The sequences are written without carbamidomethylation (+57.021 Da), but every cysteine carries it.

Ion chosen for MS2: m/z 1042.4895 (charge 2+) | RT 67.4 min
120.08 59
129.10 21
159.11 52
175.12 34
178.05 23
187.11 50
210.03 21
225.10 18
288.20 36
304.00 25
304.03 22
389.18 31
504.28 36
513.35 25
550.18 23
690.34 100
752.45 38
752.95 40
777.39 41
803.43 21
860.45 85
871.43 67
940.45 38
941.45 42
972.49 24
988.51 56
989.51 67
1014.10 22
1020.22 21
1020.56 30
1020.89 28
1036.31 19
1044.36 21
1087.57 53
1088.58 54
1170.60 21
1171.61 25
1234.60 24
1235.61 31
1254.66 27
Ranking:
1. SVFDGDDLM(ox)VQGLGESELR with an M+1 precursor [probable, 90%]
Modifications: oxidation on M9 | Calculated monoisotopic mass: 2081.9576 Da | Explained intensity: 55% | Bond coverage: 10 of 18 | Organism: Homo sapiens | Measured neutral mass: 2082.964 Da (M+1 peak) | Order taken from the database: S1-V2, F3-L8, G14-E15, S16-E17
Annotation: y(1)+ (175.12) | y(2)+ (288.20) | y(4)+ (504.28) | y(6)+ (690.34) | y(7)+ (803.43) | y(8)+ (860.45) | y(9)+ (988.51) | y(10)+ (1087.57) | y(11)+ (1234.60) | b(2)+ (187.11) | y(11)-CH4SO+ (1170.60) | a(2)+ (159.11) | imm F (120.08) | y(9)+ 13C (989.51) | y(10)+ 13C (1088.58) | y(11)-CH4SO+ 13C (1171.61) | y(11)+ 13C (1235.61)

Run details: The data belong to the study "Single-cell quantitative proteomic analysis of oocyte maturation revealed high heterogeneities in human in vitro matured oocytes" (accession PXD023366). The sample comes from Homo sapiens. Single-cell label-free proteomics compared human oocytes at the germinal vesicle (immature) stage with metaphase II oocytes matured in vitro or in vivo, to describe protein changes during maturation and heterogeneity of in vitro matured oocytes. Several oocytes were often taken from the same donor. Cleavage enzyme: trypsin. Instrument: Q Exactive HF (fragmentation by HCD).